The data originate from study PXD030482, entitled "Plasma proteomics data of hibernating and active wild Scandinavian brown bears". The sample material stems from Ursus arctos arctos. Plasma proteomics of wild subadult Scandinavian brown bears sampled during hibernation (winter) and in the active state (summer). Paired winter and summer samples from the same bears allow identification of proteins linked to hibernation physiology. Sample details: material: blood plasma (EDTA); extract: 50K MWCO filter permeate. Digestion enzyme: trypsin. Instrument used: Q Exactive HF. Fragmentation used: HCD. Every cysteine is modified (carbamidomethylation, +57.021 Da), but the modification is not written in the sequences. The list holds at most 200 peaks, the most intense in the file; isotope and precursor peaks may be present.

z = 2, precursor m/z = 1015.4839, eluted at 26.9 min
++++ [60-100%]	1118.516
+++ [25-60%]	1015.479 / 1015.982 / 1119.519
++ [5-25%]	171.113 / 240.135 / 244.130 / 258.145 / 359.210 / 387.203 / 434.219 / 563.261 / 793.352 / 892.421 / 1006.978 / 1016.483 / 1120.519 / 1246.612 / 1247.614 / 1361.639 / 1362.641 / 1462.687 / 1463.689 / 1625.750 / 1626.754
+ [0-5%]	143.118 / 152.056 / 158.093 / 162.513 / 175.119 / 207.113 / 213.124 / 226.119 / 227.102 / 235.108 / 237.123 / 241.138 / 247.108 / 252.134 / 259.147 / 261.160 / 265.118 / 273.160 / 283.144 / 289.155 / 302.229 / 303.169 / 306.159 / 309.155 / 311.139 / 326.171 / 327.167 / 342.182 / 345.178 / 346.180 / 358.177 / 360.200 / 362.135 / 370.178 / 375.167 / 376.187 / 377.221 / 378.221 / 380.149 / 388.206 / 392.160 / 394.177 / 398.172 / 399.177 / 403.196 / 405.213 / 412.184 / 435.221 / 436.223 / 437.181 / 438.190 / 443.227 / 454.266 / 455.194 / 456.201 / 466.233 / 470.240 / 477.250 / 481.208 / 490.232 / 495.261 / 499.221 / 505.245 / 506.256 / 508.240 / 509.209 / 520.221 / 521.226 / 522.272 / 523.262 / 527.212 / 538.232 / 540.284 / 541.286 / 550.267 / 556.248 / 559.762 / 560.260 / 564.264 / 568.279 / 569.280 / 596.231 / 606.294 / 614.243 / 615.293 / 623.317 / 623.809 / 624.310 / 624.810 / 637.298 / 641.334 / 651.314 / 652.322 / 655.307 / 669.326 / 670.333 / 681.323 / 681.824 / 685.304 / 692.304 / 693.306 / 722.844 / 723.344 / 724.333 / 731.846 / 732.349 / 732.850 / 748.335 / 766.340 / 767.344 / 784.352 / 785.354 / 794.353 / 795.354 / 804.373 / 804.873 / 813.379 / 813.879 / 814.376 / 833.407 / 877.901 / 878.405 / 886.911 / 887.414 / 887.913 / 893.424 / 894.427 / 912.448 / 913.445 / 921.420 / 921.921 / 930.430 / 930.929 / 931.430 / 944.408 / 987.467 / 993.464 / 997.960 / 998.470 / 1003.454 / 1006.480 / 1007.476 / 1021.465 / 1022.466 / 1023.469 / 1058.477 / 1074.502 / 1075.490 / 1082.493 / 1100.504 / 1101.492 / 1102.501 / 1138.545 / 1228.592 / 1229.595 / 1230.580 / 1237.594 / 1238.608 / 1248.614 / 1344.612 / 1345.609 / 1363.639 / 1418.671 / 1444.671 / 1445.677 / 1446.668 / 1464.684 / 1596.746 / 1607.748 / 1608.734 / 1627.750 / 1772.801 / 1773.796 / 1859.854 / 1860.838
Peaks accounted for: 175.12 [y1 +R] | 306.16 [y2 +M] | 434.22 [y3 +Q] | 563.26 [y4 +E] | 692.30 [y5 +E] | 793.35 [y6 +T] | 892.42 [y7 +V] | 1021.47 [y8 +E] | 1118.52 [y9 +P] | 559.76 [y9(2+)] | 1246.61 [y10 +K] | 623.81 [y10(2+)] | 1361.64 [y11 +D] | 681.32 [y11(2+)] | 1462.69 [y12 +T] | 731.85 [y12(2+)] | 1625.75 [y13 +Y] | 813.38 [y13(2+)] | 886.91 [y14(2+) +F] | 1859.85 [y15 +S] | 930.43 [y15(2+)] | 171.11 [b2 +GL] | 258.15 [b3 +S] | 405.21 [b4 +F] | 568.28 [b5 +Y] | 669.33 [b6 +T] | 784.35 [b7 +D] | 912.45 [b8 +K] | 1138.55 [b10 +PE] | 1596.75 [b14] | 158.09 [y1-NH3] | 1003.45 [y8-H2O] | 1100.50 [y9-H2O] | 1101.49 [y9-NH3] | 1228.59 [y10-H2O] | 1229.60 [y10-NH3] | 615.29 [y10-NH3(2+)] | 1344.61 [y11-NH3] | 1444.67 [y12-H2O] | 722.84 [y12-H2O(2+)] | 1607.75 [y13-H2O] | 1608.73 [y13-NH3] | 804.37 [y13-H2O(2+)] | 804.87 [y13-NH3(2+)] | 877.90 [y14-H2O(2+)] | 878.41 [y14-NH3(2+)] | 921.42 [y15-H2O(2+)] | 240.14 [b3-H2O] | 387.20 [b4-H2O] | 550.27 [b5-H2O] | 651.31 [b6-H2O] | 766.34 [b7-H2O] | 143.12 [a2] | 377.22 [a4] | 540.28 [a5] | 641.33 [a6] | 1006.48 [precursor-H2O(2+)] | 1006.98 [precursor-NH3(2+)] | 1015.48 [precursor(2+)] | 207.11 [internal SF-CO] | 227.10 [internal PE] | 235.11 [internal SF] | 237.12 [internal YT-CO] | 244.13 [internal DK] | 247.11 [internal YT-H2O] | 265.12 [internal YT] | 283.14 [internal FY-CO] | 311.14 [internal FY] | 326.17 [internal PEV] | 327.17 [internal TDK-H2O] | 345.18 [internal TDK] | 362.14 [internal YTD-H2O] | 380.15 [internal YTD] | 394.18 [internal FYT-H2O] | 398.17 [internal SFY] | 412.18 [internal FYT] | 454.27 [internal KPEV] | 499.22 [internal SFYT] | 508.24 [internal YTDK] | 527.21 [internal FYTD] | 685.30 [internal PEVTEE] | 241.14 [b3-H2O iso1] | 259.15 [b3 iso1] | 346.18 [internal TDK iso1] | 378.22 [a4 iso1] | 388.21 [b4-H2O iso1] | 399.18 [internal SFY iso1] | 435.22 [y3 iso1] | 436.22 [y3 iso2] | 541.29 [a5 iso1] | 560.26 [y9(2+) iso1] | 564.26 [y4 iso1] | 569.28 [b5 iso1] | 624.31 [y10(2+) iso1] | 624.81 [y10(2+) iso2] | 652.32 [b6-H2O iso1] | 670.33 [b6 iso1] | 681.82 [y11(2+) iso1] | 693.31 [y5 iso1] | 723.34 [y12-H2O(2+) iso1] | 732.35 [y12(2+) iso1] | 732.85 [y12(2+) iso2] | 767.34 [b7-H2O iso1] | 785.35 [b7 iso1] | 794.35 [y6 iso1] | 795.35 [y6 iso2] | 813.88 [y13(2+) iso1] | 814.38 [y13(2+) iso2] | 887.41 [y14(2+) iso1] | 887.91 [y14(2+) iso2] | 893.42 [y7 iso1] | 894.43 [y7 iso2] | 913.45 [b8 iso1] | 921.92 [y15-H2O(2+) iso1] | 930.93 [y15(2+) iso1] | 931.43 [y15(2+) iso2] | 1007.48 [precursor-NH3(2+) iso1] | 1015.98 [precursor(2+) iso1] | 1016.48 [precursor(2+) iso2] | 1022.47 [y8 iso1] | 1023.47 [y8 iso2] | 1102.50 [y9-NH3 iso1] | 1119.52 [y9 iso1] | 1120.52 [y9 iso2] | 1247.61 [y10 iso1] | 1248.61 [y10 iso2] | 1345.61 [y11-NH3 iso1] | 1362.64 [y11 iso1] | 1363.64 [y11 iso2] | 1445.68 [y12-H2O iso1] | 1463.69 [y12 iso1] | 1464.68 [y12 iso2] | 1626.75 [y13 iso1] | 1627.75 [y13 iso2]
Sequences that fit:
* GLSFYTDKPEVTEEQMR 99%
Molecular formula: C88H136N22O31S
Share of listed intensity explained: 90%
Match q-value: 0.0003
Measured neutral mass: 2028.953 Da